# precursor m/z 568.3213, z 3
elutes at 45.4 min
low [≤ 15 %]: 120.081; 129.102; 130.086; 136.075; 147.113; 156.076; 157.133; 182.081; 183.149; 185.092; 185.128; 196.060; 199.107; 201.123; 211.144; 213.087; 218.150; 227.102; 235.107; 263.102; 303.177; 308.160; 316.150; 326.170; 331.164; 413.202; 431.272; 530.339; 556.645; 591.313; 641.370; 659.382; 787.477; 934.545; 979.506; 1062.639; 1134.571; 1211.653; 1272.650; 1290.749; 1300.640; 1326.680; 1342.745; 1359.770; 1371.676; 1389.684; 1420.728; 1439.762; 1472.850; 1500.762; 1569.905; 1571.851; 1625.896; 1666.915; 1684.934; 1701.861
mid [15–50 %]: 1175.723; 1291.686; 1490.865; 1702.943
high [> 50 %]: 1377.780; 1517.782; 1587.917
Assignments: 303.177 (y3 +RAG), 431.272 (y4 +K), 530.339 (y5 +V), 659.382 (y6 +E), 787.477 (y7 +K), 934.545 (y8 +F), 1062.639 (y9 +K), 1175.723 (y10 +L), 1290.749 (y11 +D), 1377.780 (y12 +S), 1490.865 (y13 +L), 1587.917 (y14 +P), 213.087 (b2 +DP), 326.170 (b3 +L), 413.202 (b4 +S), 641.370 (y6-H2O), 1359.770 (y12-H2O), 1472.850 (y13-H2O), 1569.905 (y14-H2O), 308.160 (b3-H2O), 185.092 (a2), 1702.943 (precursor), 183.149 (int(PL-CO)), 201.123 (int(LS)), 211.144 (int(PL)), 316.150 (int(LSD)), 120.081 (immonium F)
Rank 1: DPLSDLKFKEVKRAG, very strong, 99%
Modified residues: none; Calculated mass: 1701.9414 Da; Precursor mass error: +0.4 ppm; Matched intensity: 60%; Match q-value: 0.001; Taxon: Homo sapiens; Precursor neutral mass: 1701.942 Da; Order taken from the database: R13-G15

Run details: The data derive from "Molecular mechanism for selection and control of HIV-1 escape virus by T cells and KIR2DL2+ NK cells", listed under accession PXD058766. The study's record names Homo sapiens and Human immunodeficiency virus 1. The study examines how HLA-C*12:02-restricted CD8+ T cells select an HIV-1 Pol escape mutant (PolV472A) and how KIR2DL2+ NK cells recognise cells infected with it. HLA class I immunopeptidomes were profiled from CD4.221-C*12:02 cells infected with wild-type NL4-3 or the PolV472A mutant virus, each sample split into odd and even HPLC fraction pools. The spectra come from peptides that were not subjected to protease digestion. Spectra were acquired on Q Exactive HF.